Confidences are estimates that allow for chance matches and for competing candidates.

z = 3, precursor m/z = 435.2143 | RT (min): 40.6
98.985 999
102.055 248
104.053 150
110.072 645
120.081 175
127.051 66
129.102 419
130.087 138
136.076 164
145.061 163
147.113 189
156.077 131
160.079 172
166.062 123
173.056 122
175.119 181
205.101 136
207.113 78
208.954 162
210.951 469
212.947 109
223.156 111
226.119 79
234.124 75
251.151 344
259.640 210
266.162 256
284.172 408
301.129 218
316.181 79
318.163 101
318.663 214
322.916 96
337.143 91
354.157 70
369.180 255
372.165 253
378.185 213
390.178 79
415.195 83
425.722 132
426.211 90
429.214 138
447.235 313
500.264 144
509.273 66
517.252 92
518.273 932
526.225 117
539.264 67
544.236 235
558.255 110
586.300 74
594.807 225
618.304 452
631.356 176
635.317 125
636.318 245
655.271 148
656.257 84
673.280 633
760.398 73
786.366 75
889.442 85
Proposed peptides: {"N[+0.9840]GNKEEIAYHK": "99%"}
Monoisotopic mass: 1302.6204 Da | Precursor error: +0.5 ppm | Explained intensity: 54% | Bonds covered: 10 of 10 | Neutral mass: 1302.621 Da
What each peak is: 102.055 [imm E], 110.072 [imm H], 129.102 [y1-H2O], 130.087 [y1-NH3], 136.076 [imm Y], 145.061 [a2], 147.113 [y1], 173.056 [b2], 259.640 [y4²⁺], 266.162 [y2-H2O], 284.172 [y2], 301.129 [YH internal], 316.181 [y5²⁺], 337.143 [b6²⁺], 372.165 [AYH internal], 415.195 [b4], 429.214 [p-H2O³⁺], 447.235 [y3], 500.264 [y8-H2O²⁺], 509.273 [y8²⁺], 518.273 [y4], 526.225 [b5-H2O], 544.236 [b5], 594.807 [y10²⁺], 631.356 [y5], 655.271 [b6-H2O], 656.257 [b6-NH3], 673.280 [b6], 760.398 [y6], 786.366 [b7], 889.442 [y7]

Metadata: Origin (species): Staphylococcus aureus. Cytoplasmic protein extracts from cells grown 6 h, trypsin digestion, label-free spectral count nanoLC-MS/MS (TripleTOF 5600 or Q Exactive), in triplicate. Sample conditions: material: cytoplasmic proteins; method: label-free nanoLC-MS/MS. Digestion: trypsin.